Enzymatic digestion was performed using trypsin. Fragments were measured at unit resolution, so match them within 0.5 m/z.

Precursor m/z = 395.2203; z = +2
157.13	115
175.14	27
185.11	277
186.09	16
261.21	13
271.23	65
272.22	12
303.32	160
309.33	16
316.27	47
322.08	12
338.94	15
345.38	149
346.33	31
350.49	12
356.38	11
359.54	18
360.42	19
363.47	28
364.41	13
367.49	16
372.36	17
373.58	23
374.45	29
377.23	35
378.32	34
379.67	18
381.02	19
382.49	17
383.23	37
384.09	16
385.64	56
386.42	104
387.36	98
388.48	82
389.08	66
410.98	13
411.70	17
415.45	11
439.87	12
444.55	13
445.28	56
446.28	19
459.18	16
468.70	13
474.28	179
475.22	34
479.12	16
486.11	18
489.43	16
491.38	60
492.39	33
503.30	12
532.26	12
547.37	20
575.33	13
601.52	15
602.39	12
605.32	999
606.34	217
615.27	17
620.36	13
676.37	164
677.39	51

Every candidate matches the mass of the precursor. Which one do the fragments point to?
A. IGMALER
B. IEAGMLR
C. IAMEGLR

Candidate C: IAMEGLR. b and y ions matched in the spectrum: 6 for A, 5 for B and 11 for C.

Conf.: 90%
Fragment matches: 605.32 [y5+], 185.11 [b2+], 606.34 [y5+ iso1], 474.28 [y4+], 676.37 [y6+], 303.32 [y5++], 345.38 [y3+], 157.13 [a2+ or y1-H2O+], 386.42 [precursor-H2O++], 271.23 [y2-NH3+], 445.28 [b4+], 677.39 [y6+ iso1], 316.27 [b3+], 475.22 [y4+ iso1], 175.14 [y1+], 446.28 [b4+ iso1]